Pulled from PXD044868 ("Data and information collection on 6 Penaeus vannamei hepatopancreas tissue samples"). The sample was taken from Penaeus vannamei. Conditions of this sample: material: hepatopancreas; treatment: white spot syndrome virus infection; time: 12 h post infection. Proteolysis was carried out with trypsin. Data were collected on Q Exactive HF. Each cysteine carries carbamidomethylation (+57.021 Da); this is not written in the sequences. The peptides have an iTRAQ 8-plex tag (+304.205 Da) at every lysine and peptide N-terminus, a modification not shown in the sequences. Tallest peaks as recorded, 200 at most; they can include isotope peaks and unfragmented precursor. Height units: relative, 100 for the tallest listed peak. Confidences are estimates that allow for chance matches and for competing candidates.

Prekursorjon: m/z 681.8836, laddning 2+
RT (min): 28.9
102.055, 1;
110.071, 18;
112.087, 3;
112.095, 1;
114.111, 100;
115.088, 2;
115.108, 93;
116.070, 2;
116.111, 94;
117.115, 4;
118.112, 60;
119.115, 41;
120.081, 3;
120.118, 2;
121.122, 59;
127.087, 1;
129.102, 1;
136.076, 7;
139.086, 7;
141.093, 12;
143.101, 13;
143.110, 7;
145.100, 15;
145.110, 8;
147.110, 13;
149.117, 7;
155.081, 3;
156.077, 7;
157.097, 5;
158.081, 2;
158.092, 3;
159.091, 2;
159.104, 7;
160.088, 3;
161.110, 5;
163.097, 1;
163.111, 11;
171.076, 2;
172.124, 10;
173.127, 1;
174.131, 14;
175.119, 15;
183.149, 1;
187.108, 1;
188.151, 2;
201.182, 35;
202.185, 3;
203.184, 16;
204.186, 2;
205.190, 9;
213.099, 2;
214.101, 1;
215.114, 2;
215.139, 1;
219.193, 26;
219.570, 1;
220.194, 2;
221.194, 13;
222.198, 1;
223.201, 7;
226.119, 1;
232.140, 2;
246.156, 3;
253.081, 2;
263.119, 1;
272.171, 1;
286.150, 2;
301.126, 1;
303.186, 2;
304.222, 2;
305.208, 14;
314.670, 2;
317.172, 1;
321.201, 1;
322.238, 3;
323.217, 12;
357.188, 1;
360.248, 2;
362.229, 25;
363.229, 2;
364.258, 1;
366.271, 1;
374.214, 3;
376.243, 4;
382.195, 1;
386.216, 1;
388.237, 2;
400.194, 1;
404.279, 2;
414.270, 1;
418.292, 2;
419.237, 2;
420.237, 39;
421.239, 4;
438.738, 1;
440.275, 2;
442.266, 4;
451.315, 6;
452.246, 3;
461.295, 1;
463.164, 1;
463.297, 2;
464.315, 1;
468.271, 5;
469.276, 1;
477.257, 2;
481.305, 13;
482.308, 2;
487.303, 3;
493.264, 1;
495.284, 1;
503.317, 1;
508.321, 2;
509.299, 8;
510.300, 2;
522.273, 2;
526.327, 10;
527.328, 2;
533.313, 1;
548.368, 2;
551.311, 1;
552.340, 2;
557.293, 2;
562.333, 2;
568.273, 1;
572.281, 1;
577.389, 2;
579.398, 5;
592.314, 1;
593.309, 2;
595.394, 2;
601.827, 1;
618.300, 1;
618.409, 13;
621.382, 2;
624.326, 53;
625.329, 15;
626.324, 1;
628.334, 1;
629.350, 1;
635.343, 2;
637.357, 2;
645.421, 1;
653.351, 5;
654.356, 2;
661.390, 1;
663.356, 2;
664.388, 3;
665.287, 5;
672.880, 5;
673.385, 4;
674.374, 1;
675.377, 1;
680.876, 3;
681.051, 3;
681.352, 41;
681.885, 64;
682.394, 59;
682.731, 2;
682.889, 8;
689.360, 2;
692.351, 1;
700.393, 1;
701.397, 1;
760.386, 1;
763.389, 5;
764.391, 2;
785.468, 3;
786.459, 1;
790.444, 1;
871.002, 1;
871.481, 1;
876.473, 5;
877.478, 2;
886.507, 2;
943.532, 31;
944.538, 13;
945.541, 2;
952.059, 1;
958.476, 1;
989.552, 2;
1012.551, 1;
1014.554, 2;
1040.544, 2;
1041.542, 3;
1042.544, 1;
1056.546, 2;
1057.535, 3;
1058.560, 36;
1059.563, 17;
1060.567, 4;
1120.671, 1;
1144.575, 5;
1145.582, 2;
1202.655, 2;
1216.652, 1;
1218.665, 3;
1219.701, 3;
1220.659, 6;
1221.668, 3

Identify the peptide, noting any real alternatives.
N[+0.9840]GTGGAILAAGR [0.99]

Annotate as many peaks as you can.
y1 175.119 | y2 232.140 | y4 374.214 | y5 487.303 | y9 785.468 | y10 886.507 | y11 943.532 | b1 420.237 | b2 477.257 | b4 635.343 | b5 692.351 | b6 763.389 | b7 876.473 | b8 989.552 | y1-17 158.092 | y2-17 215.114 | y3-17 286.150 | y4-17 357.188 | b4-17 618.300 | parent-18^2 672.880 | parent^2 681.885 | R-17 immonium 112.087 | reporter 114.111 | reporter 115.108 | reporter 116.111 | reporter 117.115 | reporter 118.112 | reporter 119.115 | reporter 120.118 | reporter 121.122 | b1 iso1 421.239 | parent-18^2 iso1 673.385 | b6 iso1 764.391 | b7 iso1 877.478 | y11 iso1 944.538 | y11 iso2 945.541